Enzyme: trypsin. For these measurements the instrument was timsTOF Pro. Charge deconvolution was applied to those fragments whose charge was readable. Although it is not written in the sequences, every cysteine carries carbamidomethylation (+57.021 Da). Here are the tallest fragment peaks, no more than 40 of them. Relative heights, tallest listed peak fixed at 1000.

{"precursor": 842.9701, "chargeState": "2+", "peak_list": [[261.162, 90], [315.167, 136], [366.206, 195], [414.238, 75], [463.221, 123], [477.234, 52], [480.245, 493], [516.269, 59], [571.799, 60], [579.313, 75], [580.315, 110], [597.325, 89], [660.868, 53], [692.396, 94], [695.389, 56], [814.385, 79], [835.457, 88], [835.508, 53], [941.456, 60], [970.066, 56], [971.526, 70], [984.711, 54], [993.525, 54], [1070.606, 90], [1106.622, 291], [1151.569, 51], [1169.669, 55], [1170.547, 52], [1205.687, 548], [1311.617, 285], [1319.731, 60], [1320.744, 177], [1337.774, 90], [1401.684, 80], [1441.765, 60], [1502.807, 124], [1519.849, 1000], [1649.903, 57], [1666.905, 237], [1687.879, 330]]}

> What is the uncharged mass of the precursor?
The calculation (m/z − 1.00728) × 2 returns 1683.926 Da.

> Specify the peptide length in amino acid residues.
Peptide length = 15 residues.

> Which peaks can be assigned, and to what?
366.21	y2
480.25	y3
579.31	y4
692.40	y5
971.53	y8
1070.61	y9
1169.67	y10
516.27	b5
993.53	b10
1106.62	b11
1205.69	b12
1319.73	b13
1519.85	b14
463.22	y3-NH3
597.33	b6-H2O
1502.81	b14-NH3
315.17	int NK[Lactyl]
414.24	int VNK[Lactyl]

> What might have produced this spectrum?
LSSLDVVHAALVNK[Lactyl]F - 90%

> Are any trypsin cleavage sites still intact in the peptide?
Zero missed sites.

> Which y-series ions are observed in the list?
y2, y3, y4, y5, y8, y9 and y10.

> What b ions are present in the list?
b5, b10, b11, b12, b13 and b14.